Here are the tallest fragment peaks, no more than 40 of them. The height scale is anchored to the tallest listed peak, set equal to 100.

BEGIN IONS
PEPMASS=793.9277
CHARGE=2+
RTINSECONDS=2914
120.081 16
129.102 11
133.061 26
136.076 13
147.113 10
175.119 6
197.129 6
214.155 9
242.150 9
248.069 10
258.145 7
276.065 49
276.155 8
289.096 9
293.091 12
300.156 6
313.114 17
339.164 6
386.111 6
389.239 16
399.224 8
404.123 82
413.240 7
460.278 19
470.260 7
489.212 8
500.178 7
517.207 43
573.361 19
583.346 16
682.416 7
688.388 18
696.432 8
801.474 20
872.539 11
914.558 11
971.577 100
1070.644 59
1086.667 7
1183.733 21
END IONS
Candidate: DC[Carbamidomethyl]QLVGLLDLALEK
P(correct): 99%
Lower-ranked matches: n/a
Mods: carbamidomethylation on C2
Elemental formula: C69H119N17O23S
Mass error: +1.5 ppm
Ions assigned:
147.113	y(1) +K
276.155	y(2) +E
389.239	y(3) +L
460.278	y(4) +A
573.361	y(5) +L
688.388	y(6) +D
801.474	y(7) +L
914.558	y(8) +L
971.577	y(9) +G
1070.644	y(10) +V
1183.733	y(11) +L
276.065	b(2) +DC[Carbamidomethyl]
404.123	b(3) +Q
517.207	b(4) +L
129.102	y(1)-H2O
258.145	y(2)-H2O
386.111	b(3)-H2O
500.178	b(4)-NH3
248.069	a(2)
489.212	a(4)
214.155	int. QL-CO
242.150	int. QL
289.096	int. C[Carbamidomethyl]Q
300.156	int. DLA
399.224	int. GLLD
413.240	int. LDLA

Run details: The digestion used trypsin. Which instrument and fragmentation? Q Exactive HF and HCD.